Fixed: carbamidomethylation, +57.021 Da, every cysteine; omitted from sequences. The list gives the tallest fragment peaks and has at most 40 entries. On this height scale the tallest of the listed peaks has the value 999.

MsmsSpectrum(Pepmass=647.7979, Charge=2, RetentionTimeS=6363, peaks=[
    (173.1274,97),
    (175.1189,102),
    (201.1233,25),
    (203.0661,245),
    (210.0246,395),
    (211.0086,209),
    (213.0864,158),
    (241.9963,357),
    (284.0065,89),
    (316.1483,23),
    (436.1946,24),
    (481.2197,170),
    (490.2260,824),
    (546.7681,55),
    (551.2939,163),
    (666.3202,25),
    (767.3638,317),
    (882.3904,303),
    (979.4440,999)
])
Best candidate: SDLPDTDFTQR (prob. 0.99)
Calculated monoisotopic mass: 1293.5837 Da
Backbone bonds with an ion: 7 of 10
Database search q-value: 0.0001
Source protein: 33 kDa chaperonin (hslO, Q88R81)
Position in protein: 2-12
Protein's organism: Pseudomonas putida
Measured neutral mass: 1293.581 Da
Explained peaks:
y8+ 979.4440
y8++ 490.2260
y6+ 767.3638
y7+ 882.3904
b2+ 203.0661
y8-H2O++ 481.2197
y4+ 551.2939
int PD 213.0864
y1+ 175.1189
y9++ 546.7681
y5+ 666.3202
b3+ 316.1483

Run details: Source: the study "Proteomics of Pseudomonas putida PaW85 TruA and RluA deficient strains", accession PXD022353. Derived from Pseudomonas putida KT2440. The protease used was trypsin. Data acquired on LTQ Orbitrap XL.